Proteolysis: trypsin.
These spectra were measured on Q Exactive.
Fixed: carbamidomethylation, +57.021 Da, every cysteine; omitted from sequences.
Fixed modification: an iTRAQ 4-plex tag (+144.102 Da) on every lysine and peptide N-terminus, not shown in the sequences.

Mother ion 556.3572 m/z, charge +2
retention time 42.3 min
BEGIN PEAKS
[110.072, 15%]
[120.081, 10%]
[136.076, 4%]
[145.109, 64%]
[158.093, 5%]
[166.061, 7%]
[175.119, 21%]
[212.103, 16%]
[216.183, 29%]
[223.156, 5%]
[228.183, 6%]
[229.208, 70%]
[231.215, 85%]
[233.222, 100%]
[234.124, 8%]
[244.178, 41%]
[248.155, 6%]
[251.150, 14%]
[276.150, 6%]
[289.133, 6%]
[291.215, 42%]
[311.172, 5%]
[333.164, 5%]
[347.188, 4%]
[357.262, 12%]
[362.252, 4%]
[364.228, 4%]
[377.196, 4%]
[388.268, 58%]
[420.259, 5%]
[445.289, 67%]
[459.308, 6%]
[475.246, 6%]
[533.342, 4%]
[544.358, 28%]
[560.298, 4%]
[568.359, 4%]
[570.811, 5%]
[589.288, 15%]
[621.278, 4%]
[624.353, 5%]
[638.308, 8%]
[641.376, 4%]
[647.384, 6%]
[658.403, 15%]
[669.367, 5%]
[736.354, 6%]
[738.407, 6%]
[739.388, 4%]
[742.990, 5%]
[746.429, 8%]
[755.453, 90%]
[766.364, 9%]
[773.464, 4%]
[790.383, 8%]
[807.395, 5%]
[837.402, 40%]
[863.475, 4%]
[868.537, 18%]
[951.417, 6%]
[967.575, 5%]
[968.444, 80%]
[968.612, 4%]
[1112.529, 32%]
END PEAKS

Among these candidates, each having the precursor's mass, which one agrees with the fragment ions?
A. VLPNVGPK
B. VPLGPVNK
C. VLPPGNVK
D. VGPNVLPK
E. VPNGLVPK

Result: A, VLPNVGPK. Counting the matched b and y ions gives 10 for A, 4 for B, 6 for C, 4 for D and 4 for E.

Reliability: 0.99
Explained peaks: 291.215 y_1 | 388.268 y_2 | 445.289 y_3 | 544.358 y_4 | 658.403 y_5 | 755.453 y_6 | 868.537 y_7 | 244.178 b_1 | 357.262 b_2 | 568.359 b_4 | 641.376 y_5-NH3 | 216.183 a_1 | 311.172 internal PNV | 145.109 whole tag
Likely co-fragmented peptide: MAQNFAMR (2+, m/z 556.78): 175.119 y_1 | 347.188 b_2 | 377.196 y_3 | 475.246 b_3 | 589.288 b_4 | 638.308 y_5 | 736.354 b_5 | 766.364 y_6 | 807.395 b_6 | 837.402 y_7